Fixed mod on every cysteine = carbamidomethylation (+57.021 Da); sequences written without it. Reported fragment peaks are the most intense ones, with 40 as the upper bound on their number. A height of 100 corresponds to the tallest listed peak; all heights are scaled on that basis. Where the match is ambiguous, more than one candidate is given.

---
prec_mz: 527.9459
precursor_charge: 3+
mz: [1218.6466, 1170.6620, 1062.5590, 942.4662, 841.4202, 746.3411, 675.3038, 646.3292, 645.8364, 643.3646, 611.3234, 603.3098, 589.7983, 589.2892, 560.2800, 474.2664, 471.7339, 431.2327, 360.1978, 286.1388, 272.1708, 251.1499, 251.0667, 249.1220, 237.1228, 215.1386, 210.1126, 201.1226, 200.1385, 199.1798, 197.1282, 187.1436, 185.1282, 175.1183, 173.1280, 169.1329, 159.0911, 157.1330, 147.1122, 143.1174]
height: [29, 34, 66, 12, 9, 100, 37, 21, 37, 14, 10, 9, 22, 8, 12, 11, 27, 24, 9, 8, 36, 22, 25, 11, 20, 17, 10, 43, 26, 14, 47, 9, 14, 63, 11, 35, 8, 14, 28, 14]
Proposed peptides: {"ELQVGIPVADEAGQR": "99%"}
Bonds covered: 7 of 14 | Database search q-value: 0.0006 | Source protein: Sideroflexin-3 (SFXN3, Q9BWM7) | Residues: 199-213 | Species: Homo sapiens | Neutral mass: 1580.816 Da
Fragment annotation: 175.12 y1 | 360.20 y3 | 431.23 y4 | 560.28 y5 | 675.30 y6 | 746.34 y7 | 942.47 y9 | 471.73 y9++ | 215.14 a2 | 286.14 int(VAD)

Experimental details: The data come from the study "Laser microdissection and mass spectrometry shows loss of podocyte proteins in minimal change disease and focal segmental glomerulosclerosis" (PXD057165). Sample organism: Homo sapiens. The digesting enzyme was trypsin. Instrument | Q Exactive.